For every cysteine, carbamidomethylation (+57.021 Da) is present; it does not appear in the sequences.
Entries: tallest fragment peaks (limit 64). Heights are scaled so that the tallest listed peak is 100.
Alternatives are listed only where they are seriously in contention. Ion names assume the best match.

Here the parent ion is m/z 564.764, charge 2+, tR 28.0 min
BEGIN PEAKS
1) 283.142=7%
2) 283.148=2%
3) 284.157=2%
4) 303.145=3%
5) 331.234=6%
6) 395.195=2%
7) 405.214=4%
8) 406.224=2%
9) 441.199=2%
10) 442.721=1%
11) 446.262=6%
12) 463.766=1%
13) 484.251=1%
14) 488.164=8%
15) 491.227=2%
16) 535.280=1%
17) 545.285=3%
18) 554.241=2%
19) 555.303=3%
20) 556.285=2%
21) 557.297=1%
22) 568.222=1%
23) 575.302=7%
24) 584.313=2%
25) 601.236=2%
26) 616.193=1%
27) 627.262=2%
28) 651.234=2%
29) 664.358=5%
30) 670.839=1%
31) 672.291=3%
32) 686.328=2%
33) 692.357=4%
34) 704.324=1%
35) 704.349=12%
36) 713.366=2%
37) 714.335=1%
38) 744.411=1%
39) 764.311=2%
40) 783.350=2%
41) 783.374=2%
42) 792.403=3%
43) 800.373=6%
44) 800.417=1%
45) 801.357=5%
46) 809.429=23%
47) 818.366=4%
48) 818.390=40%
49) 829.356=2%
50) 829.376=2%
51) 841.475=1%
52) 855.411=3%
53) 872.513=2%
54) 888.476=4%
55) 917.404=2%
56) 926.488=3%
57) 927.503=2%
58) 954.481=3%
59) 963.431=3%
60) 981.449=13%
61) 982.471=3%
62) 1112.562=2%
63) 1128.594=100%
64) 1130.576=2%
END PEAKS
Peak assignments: a2 at 283.142 | y3 at 331.234 | y4 at 446.262 | int(NEED) at 488.164 | y8(2+) at 491.227 | y5-18 at 557.297 | y5 at 575.302 | y6-18 at 686.328 | y6 at 704.349 | y7-18 at 800.373 | y7-17 at 801.357 | y7 at 818.390 | y8-18 at 963.431 | y8 at 981.449
Candidates: {"FYNEEDLAK": "99%"}
Elemental formula: C51H73N11O18
Calculated monoisotopic mass: 1127.5135 Da
Share of listed intensity explained: 34%
Backbone bonds with an ion: 6 of 8
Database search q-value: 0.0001
Protein: Aspartate--tRNA ligase (aspS, A0A3M7L5V3)
Residues: 367-375
Organism: Chryseobacterium nematophagum
Observed mass: 1127.513 Da
Order taken from the database: L7-K9
Another precursor seems to contribute: YRPQFYVR (2+), giving b4 at 545.285 | y6 at 809.429 | b6 at 855.411 | b7 at 954.481

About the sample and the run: The sample under study is from Chryseobacterium nematophagum. The study asks how Rhs toxin complexes (RtnA, RtnB, RtnC) of Chryseobacterium nematophagum are secreted and whether secretion depends on the type IX secretion system. Culture supernatant proteins (secretomes) from wild type and a T9SS mutant were compared by label-free proteomics, three replicates each. Digestion: trypsin. The experiment used timsTOF HT as its mass spectrometer.